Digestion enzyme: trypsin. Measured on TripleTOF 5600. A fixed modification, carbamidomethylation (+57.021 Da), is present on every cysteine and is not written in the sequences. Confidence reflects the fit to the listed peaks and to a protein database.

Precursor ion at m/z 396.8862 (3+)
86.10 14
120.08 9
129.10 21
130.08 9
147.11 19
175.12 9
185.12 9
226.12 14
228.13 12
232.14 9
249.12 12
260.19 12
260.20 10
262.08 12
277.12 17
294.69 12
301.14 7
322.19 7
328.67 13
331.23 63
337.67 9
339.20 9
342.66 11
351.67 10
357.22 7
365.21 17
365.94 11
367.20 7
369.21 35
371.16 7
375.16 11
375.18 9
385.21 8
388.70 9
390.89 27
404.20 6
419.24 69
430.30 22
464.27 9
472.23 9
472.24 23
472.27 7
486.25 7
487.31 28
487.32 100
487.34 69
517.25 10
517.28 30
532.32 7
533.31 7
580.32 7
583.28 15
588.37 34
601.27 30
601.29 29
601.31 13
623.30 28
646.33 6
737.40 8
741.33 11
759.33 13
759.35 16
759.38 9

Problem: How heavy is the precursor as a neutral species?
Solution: (m/z − 1.00728) × 3 = 1187.637 Da.

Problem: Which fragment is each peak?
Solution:
| m/z | ion |
|---|---|
| 86.10 | imm L/I |
| 129.10 | y1-H2O |
| 130.08 | y1-NH3 |
| 147.11 | y1 |
| 226.12 | b2-H2O |
| 294.69 | y6²⁺ |
| 301.14 | b5²⁺ |
| 331.23 | y3 |
| 339.20 | b3-H2O |
| 342.66 | b6-H2O²⁺ |
| 351.67 | b6²⁺ |
| 390.89 | precursor-H2O³⁺ |
| 430.30 | y4 |
| 464.27 | y9-H2O²⁺ |
| 472.24 | b4 |
| 486.25 | internal KLDE |
| 487.32 | y5 |
| 583.28 | b5-H2O |
| 588.37 | y6 |
| 601.29 | b5 |
| 741.33 | b7-H2O |
| 759.35 | b7 |

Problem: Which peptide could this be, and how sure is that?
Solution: DKLDETGVALK
Estimated confidence: very high

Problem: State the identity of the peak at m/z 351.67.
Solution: m/z 351.67 is b6²⁺: the first 6 residues (DKLDET), charge 2+.

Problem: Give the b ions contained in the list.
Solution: b4, b5, b6 and b7.

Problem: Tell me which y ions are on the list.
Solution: y1, y3, y4, y5 and y6.

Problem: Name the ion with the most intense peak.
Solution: What appears at m/z 487.32 is y5, namely the last 5 residues (GVALK), charge 1+.